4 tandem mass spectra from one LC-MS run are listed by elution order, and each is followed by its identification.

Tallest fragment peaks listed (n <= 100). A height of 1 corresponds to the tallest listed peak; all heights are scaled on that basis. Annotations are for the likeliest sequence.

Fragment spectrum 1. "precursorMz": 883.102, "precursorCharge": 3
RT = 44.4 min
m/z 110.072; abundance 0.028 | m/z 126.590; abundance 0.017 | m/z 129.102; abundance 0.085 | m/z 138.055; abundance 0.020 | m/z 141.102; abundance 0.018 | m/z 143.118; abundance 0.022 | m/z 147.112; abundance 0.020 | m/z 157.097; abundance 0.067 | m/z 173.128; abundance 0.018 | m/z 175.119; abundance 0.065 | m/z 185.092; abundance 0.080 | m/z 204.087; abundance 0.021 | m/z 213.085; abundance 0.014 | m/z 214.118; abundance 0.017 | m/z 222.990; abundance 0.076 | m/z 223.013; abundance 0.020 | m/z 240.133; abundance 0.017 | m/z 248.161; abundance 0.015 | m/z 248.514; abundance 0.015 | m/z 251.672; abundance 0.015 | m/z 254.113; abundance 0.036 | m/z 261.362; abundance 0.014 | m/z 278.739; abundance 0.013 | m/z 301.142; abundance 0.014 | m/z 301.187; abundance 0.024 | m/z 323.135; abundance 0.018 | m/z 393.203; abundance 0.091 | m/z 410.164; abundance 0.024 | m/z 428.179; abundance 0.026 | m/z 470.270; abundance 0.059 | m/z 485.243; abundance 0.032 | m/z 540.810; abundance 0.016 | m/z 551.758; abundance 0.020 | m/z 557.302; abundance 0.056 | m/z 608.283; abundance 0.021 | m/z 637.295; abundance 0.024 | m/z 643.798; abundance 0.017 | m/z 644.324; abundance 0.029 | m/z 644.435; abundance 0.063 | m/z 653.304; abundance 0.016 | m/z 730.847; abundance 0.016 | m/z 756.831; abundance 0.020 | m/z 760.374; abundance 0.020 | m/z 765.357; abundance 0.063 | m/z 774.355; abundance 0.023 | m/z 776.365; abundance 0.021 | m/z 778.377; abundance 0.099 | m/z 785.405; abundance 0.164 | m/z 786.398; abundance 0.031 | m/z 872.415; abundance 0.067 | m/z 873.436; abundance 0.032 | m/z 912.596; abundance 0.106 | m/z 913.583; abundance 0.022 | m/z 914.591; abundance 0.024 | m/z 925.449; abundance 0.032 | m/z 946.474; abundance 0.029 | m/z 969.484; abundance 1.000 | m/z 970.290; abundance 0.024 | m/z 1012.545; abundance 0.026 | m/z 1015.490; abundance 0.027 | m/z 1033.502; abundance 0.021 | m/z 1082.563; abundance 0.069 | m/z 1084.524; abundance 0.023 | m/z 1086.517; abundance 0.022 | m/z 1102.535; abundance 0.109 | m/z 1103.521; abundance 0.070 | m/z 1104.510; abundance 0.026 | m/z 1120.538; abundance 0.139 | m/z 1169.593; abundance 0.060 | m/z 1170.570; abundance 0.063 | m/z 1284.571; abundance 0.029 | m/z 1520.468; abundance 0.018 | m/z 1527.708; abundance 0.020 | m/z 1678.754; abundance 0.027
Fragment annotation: 175.119 = y1; 470.270 = y4; 557.302 = y5; 785.405 = y7; 393.203 = y7++; 872.415 = y8; 969.484 = y9; 485.243 = y9++; 1082.563 = y10; 1169.593 = y11; 778.377 = b9; 946.474 = b11; 1033.502 = b12; 1120.538 = b13; 760.374 = b9-H2O; 1015.490 = b12-H2O; 1102.535 = b13-H2O; 551.758 = b13-H2O++; 643.798 = b15-H2O++; 730.847 = b17-H2O++; 774.355 = b18-H2O++; 143.118 = a2; 157.097 = internal SP-CO; 185.092 = internal SP; 110.072 = imm(H)
Match: LGPASGHGTPASSPSSSSLPSPMSPTPR
Estimated confidence: 90%
Alternative assignments: n/a
Mods: none
Calculated monoisotopic mass: 2646.2708 Da
Share of listed intensity explained: 63%

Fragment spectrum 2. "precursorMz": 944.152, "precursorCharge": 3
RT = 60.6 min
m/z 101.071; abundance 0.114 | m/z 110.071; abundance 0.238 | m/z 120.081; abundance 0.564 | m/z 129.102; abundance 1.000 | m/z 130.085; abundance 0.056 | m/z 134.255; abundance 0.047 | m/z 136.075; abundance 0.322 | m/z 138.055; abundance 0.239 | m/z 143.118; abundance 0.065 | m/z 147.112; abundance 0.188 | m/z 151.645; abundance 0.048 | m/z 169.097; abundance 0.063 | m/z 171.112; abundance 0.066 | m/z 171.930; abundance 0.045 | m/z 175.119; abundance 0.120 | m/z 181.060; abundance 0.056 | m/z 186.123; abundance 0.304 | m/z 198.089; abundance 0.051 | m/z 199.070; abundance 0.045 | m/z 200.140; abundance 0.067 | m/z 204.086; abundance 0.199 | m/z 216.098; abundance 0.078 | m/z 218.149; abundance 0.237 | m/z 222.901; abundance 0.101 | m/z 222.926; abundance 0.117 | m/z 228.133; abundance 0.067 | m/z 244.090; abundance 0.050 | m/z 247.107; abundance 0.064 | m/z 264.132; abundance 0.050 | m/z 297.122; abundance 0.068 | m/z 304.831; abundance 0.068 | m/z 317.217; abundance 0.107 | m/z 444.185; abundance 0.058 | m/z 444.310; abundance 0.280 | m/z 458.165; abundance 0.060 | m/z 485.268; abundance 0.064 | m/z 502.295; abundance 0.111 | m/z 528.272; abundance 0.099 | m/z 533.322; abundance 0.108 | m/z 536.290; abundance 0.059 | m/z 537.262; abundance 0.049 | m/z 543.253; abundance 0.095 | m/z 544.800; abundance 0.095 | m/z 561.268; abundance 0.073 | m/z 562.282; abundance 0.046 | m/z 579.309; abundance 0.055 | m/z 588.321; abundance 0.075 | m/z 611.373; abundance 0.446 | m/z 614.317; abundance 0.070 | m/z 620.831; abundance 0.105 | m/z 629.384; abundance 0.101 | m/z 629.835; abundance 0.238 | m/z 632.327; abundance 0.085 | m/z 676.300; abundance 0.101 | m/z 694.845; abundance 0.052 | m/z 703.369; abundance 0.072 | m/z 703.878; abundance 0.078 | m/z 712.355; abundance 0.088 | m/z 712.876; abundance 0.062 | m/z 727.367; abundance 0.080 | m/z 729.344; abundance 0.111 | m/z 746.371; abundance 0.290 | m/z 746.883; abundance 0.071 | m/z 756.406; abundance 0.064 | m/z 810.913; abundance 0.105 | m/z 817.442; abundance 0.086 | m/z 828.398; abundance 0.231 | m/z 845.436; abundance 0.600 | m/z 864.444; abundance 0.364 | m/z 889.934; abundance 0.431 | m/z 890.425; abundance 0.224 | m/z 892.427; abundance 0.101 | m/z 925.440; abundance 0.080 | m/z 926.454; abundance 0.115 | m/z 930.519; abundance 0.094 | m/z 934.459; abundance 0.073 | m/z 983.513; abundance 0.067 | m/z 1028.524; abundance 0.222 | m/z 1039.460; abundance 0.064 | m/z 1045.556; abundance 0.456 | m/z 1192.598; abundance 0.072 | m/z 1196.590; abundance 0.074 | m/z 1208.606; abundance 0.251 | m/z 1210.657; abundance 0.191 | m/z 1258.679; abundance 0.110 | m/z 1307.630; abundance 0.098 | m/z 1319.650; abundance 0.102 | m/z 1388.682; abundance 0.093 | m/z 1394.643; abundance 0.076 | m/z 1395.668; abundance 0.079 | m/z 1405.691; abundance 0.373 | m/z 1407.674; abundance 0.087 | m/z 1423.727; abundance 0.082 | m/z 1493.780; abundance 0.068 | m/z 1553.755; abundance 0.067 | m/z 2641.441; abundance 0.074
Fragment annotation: 147.112 = y1; 218.149 = y2; 317.217 = y3; 502.295 = y5; 746.371 = y7; 845.436 = y8; 1045.556 = y10; 1208.606 = y11; 1423.727 = y13; 712.355 = y13++; 186.123 = b2; 533.322 = b5; 817.442 = b7; 129.102 = y1-H2O; 130.085 = y1-NH3; 200.140 = y2-H2O; 485.268 = y5-NH3; 614.317 = y6-NH3; 729.344 = y7-NH3; 828.398 = y8-NH3; 1028.524 = y10-NH3; 1319.650 = y12-NH3; 1405.691 = y13-H2O; 1553.755 = y14-NH3; 169.097 = b2-NH3; 632.327 = internal PIHHF; 101.071 = imm(Q); 110.071 = imm(H); 120.081 = imm(F); 136.075 = imm(Y)
Match: GKPIHHFVGVSTFSQYTVVDENAVAK
Estimated confidence: 90%
Alternative assignments: n/a
Mods: none
Calculated monoisotopic mass: 2829.4450 Da
Share of listed intensity explained: 49%

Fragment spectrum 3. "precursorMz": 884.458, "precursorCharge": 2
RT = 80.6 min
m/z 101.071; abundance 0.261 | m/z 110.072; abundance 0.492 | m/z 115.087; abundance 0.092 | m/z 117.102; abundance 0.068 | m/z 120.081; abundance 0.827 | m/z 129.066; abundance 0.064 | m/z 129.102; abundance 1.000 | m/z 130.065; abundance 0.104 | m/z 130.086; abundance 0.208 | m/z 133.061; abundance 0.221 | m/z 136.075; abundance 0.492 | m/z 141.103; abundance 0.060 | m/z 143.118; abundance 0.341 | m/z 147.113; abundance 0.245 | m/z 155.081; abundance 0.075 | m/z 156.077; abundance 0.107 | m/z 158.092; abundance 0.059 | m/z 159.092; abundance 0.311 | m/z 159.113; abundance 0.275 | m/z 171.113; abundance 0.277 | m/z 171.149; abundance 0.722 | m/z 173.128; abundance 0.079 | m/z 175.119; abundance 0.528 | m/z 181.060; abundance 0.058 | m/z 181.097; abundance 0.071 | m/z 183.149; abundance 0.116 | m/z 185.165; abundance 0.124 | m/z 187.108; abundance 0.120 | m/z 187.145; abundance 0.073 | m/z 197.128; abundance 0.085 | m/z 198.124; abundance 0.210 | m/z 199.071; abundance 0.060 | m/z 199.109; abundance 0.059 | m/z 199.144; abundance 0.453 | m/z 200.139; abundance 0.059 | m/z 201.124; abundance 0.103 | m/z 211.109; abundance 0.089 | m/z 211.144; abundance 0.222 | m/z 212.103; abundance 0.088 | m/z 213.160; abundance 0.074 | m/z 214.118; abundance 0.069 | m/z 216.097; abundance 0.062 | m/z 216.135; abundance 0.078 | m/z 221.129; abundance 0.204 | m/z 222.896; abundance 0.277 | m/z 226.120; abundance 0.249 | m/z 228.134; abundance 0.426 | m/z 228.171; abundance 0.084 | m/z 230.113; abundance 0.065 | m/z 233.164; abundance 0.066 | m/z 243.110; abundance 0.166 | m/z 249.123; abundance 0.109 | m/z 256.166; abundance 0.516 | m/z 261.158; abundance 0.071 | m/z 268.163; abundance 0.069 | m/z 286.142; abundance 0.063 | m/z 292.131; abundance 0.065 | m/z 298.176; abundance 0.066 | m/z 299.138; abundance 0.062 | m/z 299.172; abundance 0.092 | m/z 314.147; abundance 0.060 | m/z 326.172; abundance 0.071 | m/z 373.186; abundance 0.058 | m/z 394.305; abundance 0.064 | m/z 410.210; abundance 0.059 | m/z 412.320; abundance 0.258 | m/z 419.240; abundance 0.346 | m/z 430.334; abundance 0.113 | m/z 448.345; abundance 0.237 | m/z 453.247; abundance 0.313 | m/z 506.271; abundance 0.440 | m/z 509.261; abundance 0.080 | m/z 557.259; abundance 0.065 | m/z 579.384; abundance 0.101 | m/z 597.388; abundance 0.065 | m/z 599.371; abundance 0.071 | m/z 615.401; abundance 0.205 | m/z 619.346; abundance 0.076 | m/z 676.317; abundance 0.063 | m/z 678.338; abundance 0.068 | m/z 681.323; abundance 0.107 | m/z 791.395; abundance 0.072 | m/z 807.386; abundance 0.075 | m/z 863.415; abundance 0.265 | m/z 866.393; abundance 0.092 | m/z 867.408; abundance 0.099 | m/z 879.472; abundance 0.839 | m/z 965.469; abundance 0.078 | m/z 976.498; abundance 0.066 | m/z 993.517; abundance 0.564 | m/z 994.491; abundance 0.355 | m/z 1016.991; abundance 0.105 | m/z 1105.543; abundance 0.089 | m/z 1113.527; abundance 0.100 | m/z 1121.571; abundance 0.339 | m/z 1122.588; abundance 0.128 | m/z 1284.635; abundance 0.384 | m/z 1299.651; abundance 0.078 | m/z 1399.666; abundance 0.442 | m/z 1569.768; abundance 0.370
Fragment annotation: 175.119 = y1; 419.240 = y3; 506.271 = y4; 879.472 = y7; 993.517 = y8; 1121.571 = y9; 1284.635 = y10; 1399.666 = y11; 1569.768 = y13; 199.144 = b2; 256.166 = b3; 158.092 = y1-NH3; 171.149 = a2; 228.171 = a3; 286.142 = internal GLD; 298.176 = internal LSP; 101.071 = imm(Q); 120.081 = imm(F); 136.075 = imm(Y)
Match: VVGLDYQNPYLSPFR
Estimated confidence: 99%
Alternative assignments: n/a
Mods: none
Calculated monoisotopic mass: 1766.8992 Da
Share of listed intensity explained: 40%

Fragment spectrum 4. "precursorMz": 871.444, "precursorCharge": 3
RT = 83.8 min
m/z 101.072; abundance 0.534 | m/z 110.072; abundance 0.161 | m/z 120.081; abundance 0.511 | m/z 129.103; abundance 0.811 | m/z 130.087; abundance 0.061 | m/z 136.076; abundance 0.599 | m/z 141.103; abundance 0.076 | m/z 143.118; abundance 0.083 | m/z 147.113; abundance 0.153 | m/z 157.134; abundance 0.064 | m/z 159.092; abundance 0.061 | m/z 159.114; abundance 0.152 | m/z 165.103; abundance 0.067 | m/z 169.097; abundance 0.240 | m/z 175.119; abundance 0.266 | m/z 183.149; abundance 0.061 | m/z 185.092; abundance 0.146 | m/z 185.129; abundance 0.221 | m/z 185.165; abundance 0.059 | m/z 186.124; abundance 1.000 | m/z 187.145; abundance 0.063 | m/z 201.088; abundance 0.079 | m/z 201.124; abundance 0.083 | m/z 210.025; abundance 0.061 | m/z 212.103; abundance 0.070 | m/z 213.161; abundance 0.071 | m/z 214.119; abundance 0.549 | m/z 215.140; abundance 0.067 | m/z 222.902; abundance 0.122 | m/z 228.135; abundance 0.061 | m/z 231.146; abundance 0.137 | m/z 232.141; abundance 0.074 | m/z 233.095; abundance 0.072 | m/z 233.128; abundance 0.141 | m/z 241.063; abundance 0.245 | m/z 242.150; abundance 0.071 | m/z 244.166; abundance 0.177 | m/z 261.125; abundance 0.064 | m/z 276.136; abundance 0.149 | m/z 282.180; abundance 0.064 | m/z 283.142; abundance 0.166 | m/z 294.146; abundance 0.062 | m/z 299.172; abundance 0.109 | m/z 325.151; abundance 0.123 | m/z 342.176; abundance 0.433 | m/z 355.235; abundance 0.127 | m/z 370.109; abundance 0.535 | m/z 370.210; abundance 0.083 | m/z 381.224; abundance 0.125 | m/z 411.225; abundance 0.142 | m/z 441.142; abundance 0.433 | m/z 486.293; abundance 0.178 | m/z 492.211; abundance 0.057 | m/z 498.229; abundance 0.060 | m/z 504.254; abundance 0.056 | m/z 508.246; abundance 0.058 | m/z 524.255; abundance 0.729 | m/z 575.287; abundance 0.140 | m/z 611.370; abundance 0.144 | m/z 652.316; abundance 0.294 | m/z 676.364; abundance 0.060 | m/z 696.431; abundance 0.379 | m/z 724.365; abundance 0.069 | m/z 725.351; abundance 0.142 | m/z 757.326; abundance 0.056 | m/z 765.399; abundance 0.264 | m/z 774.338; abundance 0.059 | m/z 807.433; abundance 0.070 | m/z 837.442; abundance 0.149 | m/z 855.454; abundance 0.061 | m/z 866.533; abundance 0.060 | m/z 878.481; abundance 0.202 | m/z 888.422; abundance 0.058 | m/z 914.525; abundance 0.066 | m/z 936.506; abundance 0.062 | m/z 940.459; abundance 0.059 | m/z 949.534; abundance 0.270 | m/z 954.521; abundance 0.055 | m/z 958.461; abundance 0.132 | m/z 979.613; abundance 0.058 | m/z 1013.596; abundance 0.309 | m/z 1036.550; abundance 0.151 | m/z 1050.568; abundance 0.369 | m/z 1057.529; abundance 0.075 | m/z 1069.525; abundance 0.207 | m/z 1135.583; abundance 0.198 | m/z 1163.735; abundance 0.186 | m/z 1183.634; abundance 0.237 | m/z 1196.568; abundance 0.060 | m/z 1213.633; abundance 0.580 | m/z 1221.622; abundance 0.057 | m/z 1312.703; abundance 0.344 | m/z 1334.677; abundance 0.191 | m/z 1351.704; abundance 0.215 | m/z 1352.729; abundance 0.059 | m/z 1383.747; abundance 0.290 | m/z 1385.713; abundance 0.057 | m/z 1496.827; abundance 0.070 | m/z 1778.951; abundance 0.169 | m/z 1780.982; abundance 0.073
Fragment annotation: 175.119 = y1; 524.255 = y4; 652.316 = y5; 765.399 = y6; 878.481 = y7; 949.534 = y8; 1050.568 = y9; 1213.633 = y10; 1312.703 = y11; 1383.747 = y12; 1496.827 = y13; 1778.951 = y16; 1135.583 = y21++; 214.119 = b2; 342.176 = b3; 325.151 = b3-NH3; 186.124 = a2; 283.142 = internal PAN; 299.172 = internal ANL; 355.235 = internal LLQ; 370.210 = internal ANLA; 492.211 = internal PYSGS; 101.072 = imm(Q); 110.072 = imm(H); 136.076 = imm(Y)
Match: NVQPYSGSPANLAVYTALLQPHDR picked at isotope +1
Estimated confidence: 85%
Alternative assignments: n/a
Mods: none
Calculated monoisotopic mass: 2610.3190 Da
Share of listed intensity explained: 44%

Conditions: Source organism: Homo sapiens. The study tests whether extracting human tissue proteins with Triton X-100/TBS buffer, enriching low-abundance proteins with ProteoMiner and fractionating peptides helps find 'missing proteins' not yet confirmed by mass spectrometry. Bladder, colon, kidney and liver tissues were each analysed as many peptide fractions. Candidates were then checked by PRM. Recorded for this sample: material: liver tissue; method: LC-MS/MS, Q Exactive HF. Dissociation method: HCD.